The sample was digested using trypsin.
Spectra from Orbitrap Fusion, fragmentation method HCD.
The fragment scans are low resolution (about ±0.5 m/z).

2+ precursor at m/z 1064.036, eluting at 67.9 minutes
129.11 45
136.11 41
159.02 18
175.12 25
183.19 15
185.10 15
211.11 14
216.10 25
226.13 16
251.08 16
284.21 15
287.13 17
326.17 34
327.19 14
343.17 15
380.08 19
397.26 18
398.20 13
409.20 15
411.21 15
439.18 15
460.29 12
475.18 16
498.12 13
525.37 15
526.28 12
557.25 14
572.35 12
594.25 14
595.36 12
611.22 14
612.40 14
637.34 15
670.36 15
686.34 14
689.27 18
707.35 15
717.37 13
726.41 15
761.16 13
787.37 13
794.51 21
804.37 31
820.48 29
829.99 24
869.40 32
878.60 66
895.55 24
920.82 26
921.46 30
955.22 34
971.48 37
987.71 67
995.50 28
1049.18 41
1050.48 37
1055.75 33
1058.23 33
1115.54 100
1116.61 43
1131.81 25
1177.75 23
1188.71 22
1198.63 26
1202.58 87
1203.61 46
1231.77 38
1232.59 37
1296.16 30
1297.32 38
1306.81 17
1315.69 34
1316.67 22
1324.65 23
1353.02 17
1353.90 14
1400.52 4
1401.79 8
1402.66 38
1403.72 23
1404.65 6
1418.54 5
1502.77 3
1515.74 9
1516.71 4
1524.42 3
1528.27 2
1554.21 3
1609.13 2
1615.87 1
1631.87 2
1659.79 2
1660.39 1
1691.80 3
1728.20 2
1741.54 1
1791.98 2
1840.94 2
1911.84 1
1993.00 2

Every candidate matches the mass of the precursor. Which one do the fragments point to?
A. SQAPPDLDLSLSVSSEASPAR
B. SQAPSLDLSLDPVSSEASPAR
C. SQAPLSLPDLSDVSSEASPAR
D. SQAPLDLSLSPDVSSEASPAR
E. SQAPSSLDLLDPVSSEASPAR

(D)
For the b and y ions, the match counts are 11 for A, 11 for B, 10 for C, 15 for D and 10 for E.

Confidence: secure
Peak annotations: y1 (175.12), y3 (343.17), y7 (717.37), y8 (804.37), y11 (1115.54), y12 (1202.58), y13 (1315.69), y14 (1402.66), y15 (1515.74), y18 (1840.94), y18(2+) (921.46), b2 (216.10), b3 (287.13), b6 (612.40), y3-NH3 (326.17), y8-NH3 (787.37), b6-H2O (594.25), b7-H2O (707.35), b8-H2O (794.51), b10-NH3 (995.50), y11 iso1 (1116.61), y12 iso1 (1203.61), y13 iso1 (1316.67), y14 iso1 (1403.72), y15 iso1 (1516.71)